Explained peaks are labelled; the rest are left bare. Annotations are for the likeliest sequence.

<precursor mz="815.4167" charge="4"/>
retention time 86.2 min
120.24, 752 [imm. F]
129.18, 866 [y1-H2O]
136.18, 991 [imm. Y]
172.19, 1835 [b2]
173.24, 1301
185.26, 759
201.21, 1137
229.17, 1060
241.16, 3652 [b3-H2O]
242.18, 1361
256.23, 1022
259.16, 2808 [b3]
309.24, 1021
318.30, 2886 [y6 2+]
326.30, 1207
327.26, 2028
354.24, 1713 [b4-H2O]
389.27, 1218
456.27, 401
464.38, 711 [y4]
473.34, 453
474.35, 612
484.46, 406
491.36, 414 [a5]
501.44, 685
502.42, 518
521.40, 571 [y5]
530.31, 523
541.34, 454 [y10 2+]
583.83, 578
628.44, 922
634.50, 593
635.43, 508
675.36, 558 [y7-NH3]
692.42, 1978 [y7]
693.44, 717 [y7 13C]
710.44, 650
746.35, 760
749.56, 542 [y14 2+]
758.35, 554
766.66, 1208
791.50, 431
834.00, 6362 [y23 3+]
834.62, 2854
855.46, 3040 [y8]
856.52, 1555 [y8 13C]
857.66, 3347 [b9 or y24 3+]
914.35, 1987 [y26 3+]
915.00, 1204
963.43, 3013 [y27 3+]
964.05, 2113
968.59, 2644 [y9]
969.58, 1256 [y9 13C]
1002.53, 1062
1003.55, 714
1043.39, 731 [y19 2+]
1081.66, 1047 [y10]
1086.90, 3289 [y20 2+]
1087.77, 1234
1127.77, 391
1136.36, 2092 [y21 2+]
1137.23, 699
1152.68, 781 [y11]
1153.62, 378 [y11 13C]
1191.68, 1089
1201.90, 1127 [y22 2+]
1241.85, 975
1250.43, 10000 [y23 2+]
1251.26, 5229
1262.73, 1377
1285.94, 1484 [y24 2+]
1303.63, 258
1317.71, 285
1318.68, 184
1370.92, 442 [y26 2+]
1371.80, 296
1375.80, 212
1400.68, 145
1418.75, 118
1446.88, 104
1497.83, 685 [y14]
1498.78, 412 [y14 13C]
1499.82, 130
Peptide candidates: {"GNSIFGLAPMVSDTDKKPFTAILYGNGPGYK": "99%"}
PTMs: none | Error: -1.7 ppm | Bonds covered: 19 of 30

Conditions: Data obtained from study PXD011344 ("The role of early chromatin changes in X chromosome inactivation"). The sample derives from Mus musculus. Experimental condition: strain: TX1072 female embryonic stem cell line or derived clone; material: embryonic stem cell nuclear extract; extract: anti-FLAG immunoprecipitation, on-bead digest. enzyme=trypsin. Recorded with HCD fragmentation (instrument: Orbitrap Fusion). Low-resolution MS/MS; allow 0.5 m/z on fragment masses.